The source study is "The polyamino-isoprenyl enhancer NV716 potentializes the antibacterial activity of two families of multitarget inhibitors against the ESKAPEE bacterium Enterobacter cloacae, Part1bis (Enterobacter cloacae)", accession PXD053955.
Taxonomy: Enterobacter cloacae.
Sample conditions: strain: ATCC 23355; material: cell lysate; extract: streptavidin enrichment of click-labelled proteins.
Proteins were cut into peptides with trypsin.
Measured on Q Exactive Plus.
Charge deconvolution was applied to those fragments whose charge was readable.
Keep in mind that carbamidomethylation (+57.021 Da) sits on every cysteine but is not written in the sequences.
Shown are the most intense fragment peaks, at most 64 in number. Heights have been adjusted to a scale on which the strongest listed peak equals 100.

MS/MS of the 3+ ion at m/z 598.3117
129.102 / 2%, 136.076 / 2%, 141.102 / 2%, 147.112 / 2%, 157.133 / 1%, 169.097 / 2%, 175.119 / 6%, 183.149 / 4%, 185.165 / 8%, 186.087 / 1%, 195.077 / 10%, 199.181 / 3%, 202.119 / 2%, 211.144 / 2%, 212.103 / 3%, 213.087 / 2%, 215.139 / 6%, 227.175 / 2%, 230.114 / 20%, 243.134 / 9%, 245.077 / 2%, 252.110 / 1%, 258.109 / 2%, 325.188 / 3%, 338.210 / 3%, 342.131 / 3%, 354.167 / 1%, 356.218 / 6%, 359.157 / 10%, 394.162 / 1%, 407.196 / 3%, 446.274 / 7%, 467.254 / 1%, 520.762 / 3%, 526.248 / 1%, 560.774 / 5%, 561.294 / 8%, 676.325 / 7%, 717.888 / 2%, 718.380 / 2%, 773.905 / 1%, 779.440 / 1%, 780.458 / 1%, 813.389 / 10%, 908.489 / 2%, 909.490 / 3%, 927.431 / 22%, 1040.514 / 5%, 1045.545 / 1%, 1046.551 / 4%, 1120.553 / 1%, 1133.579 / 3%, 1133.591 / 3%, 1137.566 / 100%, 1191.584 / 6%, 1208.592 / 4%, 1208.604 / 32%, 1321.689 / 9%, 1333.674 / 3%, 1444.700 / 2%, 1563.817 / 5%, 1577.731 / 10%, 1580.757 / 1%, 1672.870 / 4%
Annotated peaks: {"175.119": "y_1", "446.274": "y_4", "676.325": "y_6", "813.389": "y_7", "407.196": "y_7^2+", "927.431": "y_8", "1040.514": "y_9", "520.762": "y_9^2+", "1137.566": "y_10", "1208.604": "y_11", "1321.689": "y_12", "717.888": "y_13^2+", "1563.817": "y_14", "230.114": "b_2", "359.157": "b_3", "560.774": "y_10-17^2+", "1191.584": "y_11-17", "773.905": "y_14-17^2+", "212.103": "b_2-18", "213.087": "b_2-17", "342.131": "b_3-17", "202.119": "a_2", "141.102": "AP-28 internal", "169.097": "AP internal", "183.149": "PL-28 internal", "199.181": "LL-28 internal", "211.144": "PL internal", "215.139": "EL-28 internal", "227.175": "LL internal", "243.134": "EL internal", "252.110": "NH internal", "258.109": "QE internal", "325.188": "PLN internal", "338.210": "ELL-18 internal", "356.218": "ELL internal", "718.380": "y_13^2+ isotope"}
Leading candidate: TQELLAPLNHDDTAVR
Estimated confidence: secure, 99%
Elemental formula: C76H125N23O27
Precursor mass error: +1.0 ppm
Intensity explained: 78%
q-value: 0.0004
Protein's organism: Enterobacter cloacae
Neutral mass: 1791.913 Da
Order not shown by the fragments: T1-Q2, T13-V15